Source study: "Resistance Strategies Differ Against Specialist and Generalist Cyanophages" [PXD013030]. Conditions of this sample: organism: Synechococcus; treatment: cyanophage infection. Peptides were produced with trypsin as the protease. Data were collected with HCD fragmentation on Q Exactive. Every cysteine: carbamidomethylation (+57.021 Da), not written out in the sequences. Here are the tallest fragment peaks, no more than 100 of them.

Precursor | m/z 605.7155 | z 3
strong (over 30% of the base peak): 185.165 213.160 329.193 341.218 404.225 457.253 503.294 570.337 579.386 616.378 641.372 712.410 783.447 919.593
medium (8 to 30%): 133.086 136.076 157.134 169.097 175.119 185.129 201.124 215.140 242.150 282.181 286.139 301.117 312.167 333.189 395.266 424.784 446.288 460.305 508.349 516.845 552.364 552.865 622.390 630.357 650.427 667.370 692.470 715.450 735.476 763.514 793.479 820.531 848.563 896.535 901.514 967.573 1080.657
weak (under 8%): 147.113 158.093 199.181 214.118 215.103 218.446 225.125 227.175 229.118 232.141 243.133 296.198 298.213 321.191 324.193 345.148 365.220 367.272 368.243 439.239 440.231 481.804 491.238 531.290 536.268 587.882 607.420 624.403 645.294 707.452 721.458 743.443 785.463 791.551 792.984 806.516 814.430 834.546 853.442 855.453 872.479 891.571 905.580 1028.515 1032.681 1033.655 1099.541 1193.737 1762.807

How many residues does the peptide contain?
Length: 18 residues.

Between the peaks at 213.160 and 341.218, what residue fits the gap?
For a gap of 128.058, the match is glutamine (Q), with residue mass 128.059.

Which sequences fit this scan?
1. VLQPALLLAIAAALQPGR	99%

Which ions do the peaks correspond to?
157.134 [int AL-CO]; 158.093 [y1-NH3]; 169.097 [int PA]; 175.119 [y1]; 185.129 [int AL]; 185.165 [a2]; 199.181 [int LL-CO]; 213.160 [b2]; 214.118 [int AAA]; 227.175 [int LL]; 232.141 [y2]; 242.150 [int LQ]; 282.181 [int PAL]; 298.213 [int ALL]; 312.167 [y3-NH3]; 321.191 [y6^2]; 324.193 [b3-NH3]; 329.193 [y3]; 341.218 [b3]; 395.266 [int PALL]; 439.239 [y4-H2O]; 440.231 [y4-NH3]; 457.253 [y4]; 508.349 [int PALLL]; 570.337 [y5]; 579.386 [int PALLLA]; 622.390 [b6]; 641.372 [y6]; 712.410 [y7]; 735.476 [b7]; 783.447 [y8]; 793.479 [y16-NH3^2]; 848.563 [b8]; 896.535 [y9]; 919.593 [b9]; 967.573 [y10]; 1032.681 [b10]; 1080.657 [y11]; 1193.737 [y12]

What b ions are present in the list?
b2, b3, b6, b7, b8, b9 and b10.

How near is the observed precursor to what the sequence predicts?
Error +5.8 ppm vs. calculated m/z 605.7120.